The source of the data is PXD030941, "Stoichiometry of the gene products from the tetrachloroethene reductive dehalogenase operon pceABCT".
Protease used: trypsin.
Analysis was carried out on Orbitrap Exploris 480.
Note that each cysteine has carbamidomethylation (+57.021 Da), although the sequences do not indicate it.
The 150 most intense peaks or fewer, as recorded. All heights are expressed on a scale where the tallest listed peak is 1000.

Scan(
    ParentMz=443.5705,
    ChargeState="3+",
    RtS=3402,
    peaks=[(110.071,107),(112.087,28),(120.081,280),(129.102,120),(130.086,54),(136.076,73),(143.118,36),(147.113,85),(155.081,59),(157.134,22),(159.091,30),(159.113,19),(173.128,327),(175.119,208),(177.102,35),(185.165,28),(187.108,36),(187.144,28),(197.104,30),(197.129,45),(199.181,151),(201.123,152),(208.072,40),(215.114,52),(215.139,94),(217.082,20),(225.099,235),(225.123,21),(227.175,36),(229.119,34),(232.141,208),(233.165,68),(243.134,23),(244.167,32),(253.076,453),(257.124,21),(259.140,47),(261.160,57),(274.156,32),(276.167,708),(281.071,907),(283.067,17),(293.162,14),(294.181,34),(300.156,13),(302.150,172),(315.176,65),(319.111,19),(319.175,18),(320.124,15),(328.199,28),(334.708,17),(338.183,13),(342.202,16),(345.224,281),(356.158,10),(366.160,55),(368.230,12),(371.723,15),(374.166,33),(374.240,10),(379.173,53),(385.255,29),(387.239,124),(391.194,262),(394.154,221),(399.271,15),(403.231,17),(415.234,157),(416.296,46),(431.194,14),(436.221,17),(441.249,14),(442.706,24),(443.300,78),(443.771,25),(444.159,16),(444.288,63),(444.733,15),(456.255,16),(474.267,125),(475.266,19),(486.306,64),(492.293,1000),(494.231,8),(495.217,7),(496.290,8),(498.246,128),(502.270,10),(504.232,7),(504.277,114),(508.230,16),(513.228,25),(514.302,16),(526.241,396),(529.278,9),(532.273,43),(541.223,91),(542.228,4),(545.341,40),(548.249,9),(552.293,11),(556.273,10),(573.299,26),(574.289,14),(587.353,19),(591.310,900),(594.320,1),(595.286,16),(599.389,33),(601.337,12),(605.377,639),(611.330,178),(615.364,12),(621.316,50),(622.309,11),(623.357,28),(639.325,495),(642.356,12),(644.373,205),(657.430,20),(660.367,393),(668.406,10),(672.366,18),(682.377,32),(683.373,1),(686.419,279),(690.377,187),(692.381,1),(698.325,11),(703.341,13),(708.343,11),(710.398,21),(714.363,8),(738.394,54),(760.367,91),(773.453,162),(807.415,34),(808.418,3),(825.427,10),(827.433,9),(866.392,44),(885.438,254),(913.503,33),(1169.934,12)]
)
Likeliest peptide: SHPGFLVSIDTR, probability 99%
Chemical formula: C59H93N17O18
Theoretical neutral mass: 1327.6884 Da
Error: +0.9 ppm
Intensity explained: 37%
Bond coverage: 9 of 11
Specificity: one end was not made by the enzyme
Fragment assignments: 175.119 y1+, 276.167 y2+, 391.194 y3+, 504.277 y4+, 591.310 y5+, 690.377 y6+, 225.099 b2+, 379.173 b4+, 526.241 b5+, 639.325 b6+, 738.394 b7+, 825.427 b8+, 259.140 y2-NH3+, 374.166 y3-NH3+, 573.299 y5-H2O+, 574.289 y5-NH3+, 672.366 y6-H2O+, 508.230 b5-H2O+, 621.316 b6-H2O+, 807.415 b8-H2O+, 197.104 a2+, 498.246 a5+, 611.330 a6+, 710.398 a7+, 302.150 int PGF, 415.234 int PGFL, 514.302 int PGFLV, 601.337 int PGFLVS, 110.071 imm H, 112.087 imm R-NH3, 120.081 imm F, 808.418 b8-H2O+ iso1